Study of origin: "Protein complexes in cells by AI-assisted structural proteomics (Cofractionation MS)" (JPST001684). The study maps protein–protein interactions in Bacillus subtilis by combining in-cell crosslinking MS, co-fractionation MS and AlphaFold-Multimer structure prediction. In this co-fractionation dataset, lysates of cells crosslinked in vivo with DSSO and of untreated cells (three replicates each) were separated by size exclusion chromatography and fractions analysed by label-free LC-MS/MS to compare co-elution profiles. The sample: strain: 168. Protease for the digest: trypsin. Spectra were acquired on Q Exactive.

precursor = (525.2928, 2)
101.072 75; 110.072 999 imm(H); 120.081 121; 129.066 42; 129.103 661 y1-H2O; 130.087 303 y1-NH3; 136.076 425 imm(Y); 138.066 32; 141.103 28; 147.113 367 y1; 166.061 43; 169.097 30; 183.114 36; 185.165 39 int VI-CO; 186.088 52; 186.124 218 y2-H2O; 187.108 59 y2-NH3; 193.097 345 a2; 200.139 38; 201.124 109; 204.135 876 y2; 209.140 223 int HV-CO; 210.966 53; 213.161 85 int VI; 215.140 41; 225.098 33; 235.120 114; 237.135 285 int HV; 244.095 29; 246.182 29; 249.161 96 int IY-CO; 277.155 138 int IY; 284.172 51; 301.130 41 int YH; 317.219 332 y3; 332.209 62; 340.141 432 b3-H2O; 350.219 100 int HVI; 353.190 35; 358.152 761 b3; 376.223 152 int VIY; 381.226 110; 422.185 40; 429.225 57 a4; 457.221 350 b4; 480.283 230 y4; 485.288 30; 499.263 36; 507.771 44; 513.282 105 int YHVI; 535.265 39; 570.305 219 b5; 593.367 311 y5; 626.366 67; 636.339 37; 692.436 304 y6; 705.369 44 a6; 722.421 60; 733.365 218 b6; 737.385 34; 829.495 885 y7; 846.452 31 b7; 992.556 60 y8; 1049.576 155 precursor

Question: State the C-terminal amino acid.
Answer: Lysine [K].

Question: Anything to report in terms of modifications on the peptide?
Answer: No reportable modification.

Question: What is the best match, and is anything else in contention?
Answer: GYHVIYIGK - high, 99%

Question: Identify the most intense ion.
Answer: mz=110.072; ion=imm(H); description=the immonium ion of histidine